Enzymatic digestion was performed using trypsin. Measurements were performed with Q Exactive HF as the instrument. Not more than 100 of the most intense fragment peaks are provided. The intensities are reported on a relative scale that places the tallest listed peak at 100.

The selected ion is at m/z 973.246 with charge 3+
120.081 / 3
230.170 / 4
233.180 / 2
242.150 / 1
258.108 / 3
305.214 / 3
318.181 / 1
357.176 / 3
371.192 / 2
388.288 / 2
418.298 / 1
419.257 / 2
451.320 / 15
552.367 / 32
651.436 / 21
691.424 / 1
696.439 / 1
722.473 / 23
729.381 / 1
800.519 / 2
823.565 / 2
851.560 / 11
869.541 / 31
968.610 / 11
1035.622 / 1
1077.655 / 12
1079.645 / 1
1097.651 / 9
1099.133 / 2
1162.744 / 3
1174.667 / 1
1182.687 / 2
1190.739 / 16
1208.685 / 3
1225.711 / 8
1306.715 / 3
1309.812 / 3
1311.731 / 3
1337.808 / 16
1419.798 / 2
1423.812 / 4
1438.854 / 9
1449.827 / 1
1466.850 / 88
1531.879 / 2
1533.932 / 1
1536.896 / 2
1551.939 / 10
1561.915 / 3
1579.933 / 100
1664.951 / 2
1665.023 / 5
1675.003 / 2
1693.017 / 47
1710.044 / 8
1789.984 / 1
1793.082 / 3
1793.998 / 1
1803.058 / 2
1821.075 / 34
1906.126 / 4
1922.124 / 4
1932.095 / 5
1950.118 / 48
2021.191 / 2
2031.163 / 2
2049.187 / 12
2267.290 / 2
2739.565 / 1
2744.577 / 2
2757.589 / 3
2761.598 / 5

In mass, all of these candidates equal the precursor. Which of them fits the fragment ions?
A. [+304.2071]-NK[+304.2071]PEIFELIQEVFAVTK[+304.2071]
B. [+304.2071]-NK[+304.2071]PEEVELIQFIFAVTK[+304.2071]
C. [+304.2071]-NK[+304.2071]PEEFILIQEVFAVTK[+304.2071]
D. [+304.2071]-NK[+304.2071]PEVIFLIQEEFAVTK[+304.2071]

Pick A, [+304.2071]-NK[+304.2071]PEIFELIQEVFAVTK[+304.2071].

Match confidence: 99%
Marked peaks:
| m/z | ion |
|---|---|
| 120.081 | imm F |
| 242.150 | internal-IQ |
| 258.108 | internal-QE |
| 305.214 | whole tag |
| 318.181 | internal-VFA |
| 357.176 | internal-QEV |
| 371.192 | internal-IQE |
| 419.257 | b1 |
| 451.320 | y1 |
| 552.367 | y2 |
| 651.436 | y3 |
| 722.473 | y4 |
| 729.381 | internal-PEIFEL |
| 823.565 | a2 |
| 851.560 | b2 |
| 869.541 | y5 |
| 968.610 | y6 |
| 1077.655 | b4 |
| 1079.645 | y7-H2O |
| 1097.651 | y7 |
| 1162.744 | a5 |
| 1190.739 | b5 |
| 1208.685 | y8-NH3 |
| 1225.711 | y8 |
| 1309.812 | a6 |
| 1337.808 | b6 |
| 1438.854 | a7 |
| 1449.827 | b7-NH3 |
| 1466.850 | b7 |
| 1551.939 | a8 |
| 1561.915 | b8-H2O |
| 1579.933 | b8 |
| 1665.023 | a9 |
| 1675.003 | b9-H2O |
| 1693.017 | b9 |
| 1793.082 | a10 |
| 1803.058 | b10-H2O |
| 1821.075 | b10 |
| 1922.124 | a11 |
| 1932.095 | b11-H2O |
| 1950.118 | b11 |
| 2021.191 | a12 |
| 2031.163 | b12-H2O |
| 2049.187 | b12 |
| 2267.290 | b14 |